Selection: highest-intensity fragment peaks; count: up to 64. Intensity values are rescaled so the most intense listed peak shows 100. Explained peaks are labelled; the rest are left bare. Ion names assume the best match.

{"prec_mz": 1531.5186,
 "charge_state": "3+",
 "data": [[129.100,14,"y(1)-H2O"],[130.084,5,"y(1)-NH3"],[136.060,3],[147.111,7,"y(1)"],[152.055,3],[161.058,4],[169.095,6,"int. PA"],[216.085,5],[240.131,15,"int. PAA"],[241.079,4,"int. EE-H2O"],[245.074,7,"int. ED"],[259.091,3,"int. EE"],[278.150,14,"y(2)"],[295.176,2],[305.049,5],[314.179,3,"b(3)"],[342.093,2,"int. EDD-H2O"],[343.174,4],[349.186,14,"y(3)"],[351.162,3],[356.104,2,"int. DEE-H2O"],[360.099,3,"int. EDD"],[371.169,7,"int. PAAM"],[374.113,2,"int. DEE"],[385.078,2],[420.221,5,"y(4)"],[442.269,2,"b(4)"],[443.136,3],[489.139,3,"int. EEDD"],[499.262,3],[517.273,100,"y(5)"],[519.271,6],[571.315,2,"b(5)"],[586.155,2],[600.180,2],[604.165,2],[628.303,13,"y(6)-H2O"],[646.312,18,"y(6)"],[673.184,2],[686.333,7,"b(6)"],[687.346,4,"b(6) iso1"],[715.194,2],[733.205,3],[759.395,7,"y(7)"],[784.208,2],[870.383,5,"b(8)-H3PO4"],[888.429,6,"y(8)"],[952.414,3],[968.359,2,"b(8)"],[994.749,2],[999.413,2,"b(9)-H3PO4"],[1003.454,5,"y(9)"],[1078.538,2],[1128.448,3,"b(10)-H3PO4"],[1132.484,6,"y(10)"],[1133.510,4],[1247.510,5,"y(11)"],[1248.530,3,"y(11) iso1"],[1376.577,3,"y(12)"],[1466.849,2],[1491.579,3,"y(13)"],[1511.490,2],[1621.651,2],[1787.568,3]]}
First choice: NAKKEDS[+79.9663]DEEEDDDS[+79.9663]EEDEEDDEDEDEDEDEIEPAAMK
Conf.: 0.99
PTMs: phosphorylation on S7 and phosphorylation on S15
Chemical formula: C171H256N42O100P2S
Calculated monoisotopic mass: 4591.5434 Da
Error: -2.0 ppm
Share of listed intensity explained: 80%
Bond coverage: 18 of 37
Protein's organism: Homo sapiens
Measured neutral mass: 4591.534 Da
Stretches of unproven order: N1-K3, S7-D8, E9-E25

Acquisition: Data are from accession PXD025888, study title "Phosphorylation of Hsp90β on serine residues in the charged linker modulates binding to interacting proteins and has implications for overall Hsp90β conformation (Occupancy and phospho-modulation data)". Species sampled: Homo sapiens. The instrument in this experiment was Orbitrap Fusion.